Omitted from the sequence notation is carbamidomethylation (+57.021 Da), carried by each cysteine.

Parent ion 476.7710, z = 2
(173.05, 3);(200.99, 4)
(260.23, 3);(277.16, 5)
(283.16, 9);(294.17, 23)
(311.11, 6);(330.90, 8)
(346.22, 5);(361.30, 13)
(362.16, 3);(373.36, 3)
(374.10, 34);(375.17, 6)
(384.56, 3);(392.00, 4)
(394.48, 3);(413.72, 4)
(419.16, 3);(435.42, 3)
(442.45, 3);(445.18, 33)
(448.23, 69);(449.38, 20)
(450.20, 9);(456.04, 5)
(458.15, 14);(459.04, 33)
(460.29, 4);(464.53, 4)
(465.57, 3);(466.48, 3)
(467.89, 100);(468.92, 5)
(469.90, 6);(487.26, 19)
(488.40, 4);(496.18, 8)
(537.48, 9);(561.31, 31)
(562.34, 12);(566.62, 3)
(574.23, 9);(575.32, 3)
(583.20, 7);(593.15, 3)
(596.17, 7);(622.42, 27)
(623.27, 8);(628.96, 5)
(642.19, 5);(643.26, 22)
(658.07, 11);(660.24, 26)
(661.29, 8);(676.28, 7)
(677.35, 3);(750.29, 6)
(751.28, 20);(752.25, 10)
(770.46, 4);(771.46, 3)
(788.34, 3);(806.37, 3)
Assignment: EYVLSTLK [confident, 99%]
Modifications: none | Formula: C44H73N9O14 | Precursor mass error: -0.3 ppm | Explained intensity: 49% | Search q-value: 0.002 | Observed mass: 951.527 Da | Stretches of unproven order: E1-Y2, L7-K8
Interpreted peaks:
260.23 → y2
361.30 → y3
362.16 → y3+i
374.10 → b3-H2O
375.17 → b3-H2O+i
392.00 → b3
448.23 → y4
449.38 → y4+i
467.89 → prec-H2O²⁺
487.26 → b4-H2O
488.40 → b4-H2O+i
561.31 → y5
562.34 → y5+i
574.23 → b5-H2O
575.32 → b5-H2O+i
660.24 → y6
661.29 → y6+i
788.34 → b7-H2O

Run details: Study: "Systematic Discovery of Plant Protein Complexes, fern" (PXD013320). Sample source (organism): Ceratopteris richardii. Conditions of this sample: run type: fraction series; material: frond extract; extract: native extract, size exclusion chromatography. Proteolysis: trypsin. Analysis was carried out on Orbitrap Fusion. Fragment m/z values are accurate only to about 0.5.